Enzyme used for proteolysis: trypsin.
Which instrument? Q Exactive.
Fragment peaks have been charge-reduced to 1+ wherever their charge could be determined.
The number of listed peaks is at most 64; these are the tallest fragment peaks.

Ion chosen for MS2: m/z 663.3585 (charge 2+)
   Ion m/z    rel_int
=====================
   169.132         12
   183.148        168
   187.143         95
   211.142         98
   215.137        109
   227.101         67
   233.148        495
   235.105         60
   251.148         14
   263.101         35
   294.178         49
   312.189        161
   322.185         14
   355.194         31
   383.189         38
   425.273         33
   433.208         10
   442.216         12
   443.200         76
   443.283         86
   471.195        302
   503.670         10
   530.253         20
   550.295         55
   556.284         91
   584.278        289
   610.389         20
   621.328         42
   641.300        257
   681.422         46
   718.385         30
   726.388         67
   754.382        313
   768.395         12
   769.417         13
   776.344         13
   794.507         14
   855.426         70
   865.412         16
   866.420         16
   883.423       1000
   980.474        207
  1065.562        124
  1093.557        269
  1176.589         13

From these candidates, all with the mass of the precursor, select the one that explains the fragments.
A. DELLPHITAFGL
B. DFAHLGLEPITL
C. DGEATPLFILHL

B; DFAHLGLEPITL. The number of matched b and y ions is 0 for A, 11 for B and 0 for C.

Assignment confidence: 0.99
Fragment annotation: 183.148 (int PI-CO), 211.142 (int PI), 215.137 (y2-H2O), 227.101 (int EP), 233.148 (y2), 235.105 (a2), 251.148 (int HL), 263.101 (b2), 294.178 (int PIT-H2O), 312.189 (int PIT), 322.185 (int AHL), 425.273 (y4-H2O), 433.208 (b8-H2O^2), 442.216 (b8^2), 443.200 (a4), 443.283 (y4), 471.195 (b4), 556.284 (a5), 584.278 (b5), 641.300 (b6), 726.388 (a7), 754.382 (b7), 855.426 (a8), 865.412 (b8-H2O), 866.420 (b8-H2O iso1), 883.423 (b8), 980.474 (b9), 1065.562 (a10), 1093.557 (b10), 1176.589 (b11-H2O)